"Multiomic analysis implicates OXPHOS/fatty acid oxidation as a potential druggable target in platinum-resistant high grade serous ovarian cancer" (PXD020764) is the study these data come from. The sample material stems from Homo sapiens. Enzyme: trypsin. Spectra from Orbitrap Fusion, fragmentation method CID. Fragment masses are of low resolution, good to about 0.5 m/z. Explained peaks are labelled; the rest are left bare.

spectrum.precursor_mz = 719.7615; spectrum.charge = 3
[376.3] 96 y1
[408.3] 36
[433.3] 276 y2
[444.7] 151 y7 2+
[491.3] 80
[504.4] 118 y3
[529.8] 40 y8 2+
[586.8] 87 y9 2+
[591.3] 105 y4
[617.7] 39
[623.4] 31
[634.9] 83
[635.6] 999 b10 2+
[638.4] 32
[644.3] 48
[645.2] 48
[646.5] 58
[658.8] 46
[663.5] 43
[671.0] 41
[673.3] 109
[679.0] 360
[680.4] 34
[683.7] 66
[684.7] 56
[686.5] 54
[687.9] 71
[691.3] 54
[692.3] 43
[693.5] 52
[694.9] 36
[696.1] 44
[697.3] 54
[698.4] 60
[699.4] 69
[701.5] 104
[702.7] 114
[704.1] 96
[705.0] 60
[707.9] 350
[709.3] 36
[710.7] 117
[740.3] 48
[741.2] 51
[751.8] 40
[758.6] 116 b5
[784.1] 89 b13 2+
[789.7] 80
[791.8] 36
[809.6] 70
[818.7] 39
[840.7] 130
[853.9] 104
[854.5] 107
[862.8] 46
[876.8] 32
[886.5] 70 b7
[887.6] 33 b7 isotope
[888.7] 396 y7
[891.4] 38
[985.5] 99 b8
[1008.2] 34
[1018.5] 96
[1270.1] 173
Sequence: [TMT6plex]-TTNVLGAVNK[Acetyl]PLSSAGK[TMT6plex]
Posterior probability: 99%
Alternative assignments: n/a
Modified residues: a TMT 6/10/11-plex tag on the N-terminus, acetylation on K10 and a TMT 6/10/11-plex tag on K17
Chemical formula: C89[13C]8H167N23[15N]2O29
Error: +2.6 ppm
Share of listed intensity explained: 42%
Cleavages seen: 9 of 16
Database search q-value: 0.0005
Protein match: Sister chromatid cohesion protein PDS5 homolog B (PDS5B, Q9NTI5)
Location: 1127-1143
Organism: Homo sapiens
Precursor neutral mass: 2156.263 Da
Residues whose order the peaks leave open: T1-L5, G6-A7, P11-S13